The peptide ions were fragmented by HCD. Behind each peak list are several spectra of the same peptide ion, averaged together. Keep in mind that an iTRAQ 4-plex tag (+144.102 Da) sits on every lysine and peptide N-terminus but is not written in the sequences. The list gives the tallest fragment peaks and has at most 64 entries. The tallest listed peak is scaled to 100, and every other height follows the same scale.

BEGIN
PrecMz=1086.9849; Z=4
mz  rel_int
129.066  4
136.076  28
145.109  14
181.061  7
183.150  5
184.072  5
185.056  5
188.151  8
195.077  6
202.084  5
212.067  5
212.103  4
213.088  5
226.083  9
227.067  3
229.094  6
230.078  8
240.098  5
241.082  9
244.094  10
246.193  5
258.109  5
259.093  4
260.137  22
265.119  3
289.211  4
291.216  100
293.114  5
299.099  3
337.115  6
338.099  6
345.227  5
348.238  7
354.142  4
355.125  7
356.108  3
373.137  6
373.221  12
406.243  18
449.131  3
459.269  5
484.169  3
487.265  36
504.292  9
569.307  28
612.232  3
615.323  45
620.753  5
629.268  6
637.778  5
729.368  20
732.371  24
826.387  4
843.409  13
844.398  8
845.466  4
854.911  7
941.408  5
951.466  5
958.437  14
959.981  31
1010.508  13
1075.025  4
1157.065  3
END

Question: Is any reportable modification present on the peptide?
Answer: No modification to report.

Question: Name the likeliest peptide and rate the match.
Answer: DINQNNDSNNMQENEEYETPIFANRDEMIYYDK
Estimated probability: 99%
Close rivals: none found

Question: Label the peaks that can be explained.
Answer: 136.076 [imm Y]; 145.109 [tag ion]; 184.072 [int(SN-H2O)]; 202.084 [int(SN)]; 226.083 [int(EN-H2O)]; 229.094 [int(NN)]; 230.078 [int(ND)]; 240.098 [int(QE-H2O)]; 241.082 [int(EE-H2O)]; 244.094 [int(EN)]; 258.109 [int(QE)]; 259.093 [int(EE)]; 260.137 [b1]; 265.119 [int(EY-CO)]; 291.216 [y1]; 293.114 [int(EY)]; 345.227 [a2]; 355.125 [int(ENE-H2O)]; 373.137 [int(ENE)]; 373.221 [b2]; 406.243 [y2]; 459.269 [a3]; 487.265 [b3]; 569.307 [y3]; 615.323 [b4]; 729.368 [b5]; 732.371 [y4]; 826.387 [b6-NH3]; 843.409 [b6]; 844.398 [b6 isotope]; 854.911 [y12++]; 941.408 [b7-NH3]; 951.466 [y14-NH3++]; 958.437 [b7]; 959.981 [y14++]; 1010.508 [y15++]; 1075.025 [y16++]